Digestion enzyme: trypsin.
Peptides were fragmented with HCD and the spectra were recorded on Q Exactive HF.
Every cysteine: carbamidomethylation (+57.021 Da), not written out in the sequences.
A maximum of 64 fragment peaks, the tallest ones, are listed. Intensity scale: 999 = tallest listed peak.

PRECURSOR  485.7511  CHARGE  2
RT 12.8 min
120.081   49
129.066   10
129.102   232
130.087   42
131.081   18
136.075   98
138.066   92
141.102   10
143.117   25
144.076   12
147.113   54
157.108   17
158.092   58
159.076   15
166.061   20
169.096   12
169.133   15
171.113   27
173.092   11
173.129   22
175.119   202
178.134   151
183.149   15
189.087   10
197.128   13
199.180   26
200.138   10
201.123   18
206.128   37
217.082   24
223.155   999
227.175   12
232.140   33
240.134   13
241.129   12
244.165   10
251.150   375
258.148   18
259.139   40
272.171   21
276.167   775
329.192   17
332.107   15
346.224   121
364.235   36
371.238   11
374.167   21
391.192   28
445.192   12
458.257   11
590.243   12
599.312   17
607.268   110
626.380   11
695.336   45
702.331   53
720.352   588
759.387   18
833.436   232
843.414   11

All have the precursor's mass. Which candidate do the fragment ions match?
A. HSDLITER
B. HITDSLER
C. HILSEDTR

Option C: HILSEDTR. How many b and y ions does each candidate match? 2 for A, 4 for B and 9 for C.

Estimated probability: 99%
Assigned peaks:
- y1-H2O, 157.108
- y1-NH3, 158.092
- int. LS-CO, 173.129
- y1, 175.119
- int. SE-CO, 189.087
- int. IL-CO, 199.180
- int. LS, 201.123
- int. SE, 217.082
- a2, 223.155
- int. IL, 227.175
- b2, 251.150
- y2-NH3, 259.139
- y2, 276.167
- int. SED, 332.107
- b3-H2O, 346.224
- b3, 364.235
- y3-NH3, 374.167
- y3, 391.192
- int. LSED, 445.192
- y5-NH3, 590.243
- y5, 607.268
- b6, 695.336
- y6, 720.352
- y7, 833.436